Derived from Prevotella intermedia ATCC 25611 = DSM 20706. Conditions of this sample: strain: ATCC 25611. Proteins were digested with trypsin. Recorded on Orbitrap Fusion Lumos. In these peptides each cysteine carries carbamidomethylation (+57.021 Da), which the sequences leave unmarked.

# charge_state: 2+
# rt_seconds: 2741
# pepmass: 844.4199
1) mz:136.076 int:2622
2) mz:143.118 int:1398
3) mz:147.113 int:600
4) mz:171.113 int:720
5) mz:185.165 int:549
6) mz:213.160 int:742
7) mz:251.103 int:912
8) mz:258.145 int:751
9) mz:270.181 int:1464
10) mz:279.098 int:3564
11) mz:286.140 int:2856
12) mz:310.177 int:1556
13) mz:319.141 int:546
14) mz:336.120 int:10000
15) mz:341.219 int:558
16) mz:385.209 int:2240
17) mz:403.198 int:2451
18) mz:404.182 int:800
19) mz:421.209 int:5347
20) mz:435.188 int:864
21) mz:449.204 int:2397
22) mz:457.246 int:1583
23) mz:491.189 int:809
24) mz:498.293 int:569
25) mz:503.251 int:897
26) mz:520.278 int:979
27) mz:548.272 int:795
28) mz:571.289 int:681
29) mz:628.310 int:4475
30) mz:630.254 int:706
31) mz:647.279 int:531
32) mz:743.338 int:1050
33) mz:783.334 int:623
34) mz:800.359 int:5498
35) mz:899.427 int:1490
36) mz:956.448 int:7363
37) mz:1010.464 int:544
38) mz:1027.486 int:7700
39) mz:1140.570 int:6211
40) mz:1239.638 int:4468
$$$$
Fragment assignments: 147.113 = y1 | 310.177 = y2 | 457.246 = y3 | 571.289 = y4 | 628.310 = y5 | 743.338 = y6 | 800.359 = y7 | 899.427 = y8 | 956.448 = y9 | 1027.486 = y10 | 1140.570 = y11 | 1239.638 = y12 | 279.098 = b2 | 336.120 = b3 | 449.204 = b4 | 548.272 = b5 | 783.334 = y7-NH3 | 1010.464 = y10-NH3 | 251.103 = a2 | 421.209 = a4 | 520.278 = a5 | 143.118 = int(GI-CO) | 171.113 = int(GI) | 185.165 = int(IV-CO) | 213.160 = int(IV) | 270.181 = int(GIV) | 286.140 = int(DGI) | 319.141 = int(GNF) | 341.219 = int(VLAG) | 385.209 = int(DGIV) | 136.076 = Y immonium
Likeliest peptide: YDGIVLAGVGDGNFYK (99%)
Modifications: none
Molecular formula: C78H114N18O24
Monoisotopic mass: 1686.8253 Da
Precursor error: -0.1 ppm
Backbone bonds with an ion: 14 of 15
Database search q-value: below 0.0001
Observed mass: 1686.825 Da
Residues the ladder does not order: Y1-D2